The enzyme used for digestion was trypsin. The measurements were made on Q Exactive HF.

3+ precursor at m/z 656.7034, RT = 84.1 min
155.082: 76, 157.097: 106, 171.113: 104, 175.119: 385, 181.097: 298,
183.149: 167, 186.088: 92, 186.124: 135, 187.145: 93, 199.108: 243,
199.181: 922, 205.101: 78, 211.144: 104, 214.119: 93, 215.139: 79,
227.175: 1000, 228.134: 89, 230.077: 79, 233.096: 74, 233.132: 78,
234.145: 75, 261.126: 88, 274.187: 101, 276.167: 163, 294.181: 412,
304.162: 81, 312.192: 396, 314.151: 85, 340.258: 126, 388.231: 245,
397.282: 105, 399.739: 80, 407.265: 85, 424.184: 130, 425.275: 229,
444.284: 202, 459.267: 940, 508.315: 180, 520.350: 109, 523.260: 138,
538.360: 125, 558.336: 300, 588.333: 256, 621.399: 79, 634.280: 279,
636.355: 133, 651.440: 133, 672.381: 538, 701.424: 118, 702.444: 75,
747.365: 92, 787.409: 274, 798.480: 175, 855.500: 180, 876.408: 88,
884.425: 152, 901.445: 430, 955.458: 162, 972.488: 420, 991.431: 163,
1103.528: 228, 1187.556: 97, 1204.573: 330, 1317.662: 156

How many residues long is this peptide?
A total of 18 residues.

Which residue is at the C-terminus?
Arginine [R].

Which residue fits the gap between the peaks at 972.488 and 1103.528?
It works out to 131.040, which fits methionine (M) (residue mass 131.040).

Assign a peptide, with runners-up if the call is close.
{"LLLPTILTMANDNVANVR": "very strong"}

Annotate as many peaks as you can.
{"171.113": "int VA", "175.119": "y1", "181.097": "int PT-H2O", "183.149": "int LP-CO", "186.088": "int AN", "186.124": "int NV-CO", "187.145": "int TI-CO", "199.108": "int PT", "199.181": "a2", "205.101": "int TM-CO", "211.144": "int LP", "214.119": "int NV", "215.139": "int TI", "227.175": "b2", "230.077": "int ND", "233.096": "int TM", "274.187": "y2", "294.181": "int LPT-H2O", "312.192": "int LPT", "340.258": "b3", "388.231": "y3", "425.275": "int LLPT", "459.267": "y4", "520.350": "b5-H2O", "538.360": "b5", "558.336": "y5", "651.440": "b6", "672.381": "y6", "787.409": "y7", "884.425": "y8-NH3", "901.445": "y8", "955.458": "y9-NH3", "972.488": "y9", "1103.528": "y10", "1187.556": "y11-NH3", "1204.573": "y11", "1317.662": "y12"}
Another precursor seems to contribute: GMNTLVQMVDELSNEER/3 at m/z 655.64, with y2 304.162, y5 634.280, y6 747.365, y7 876.408, y8 991.431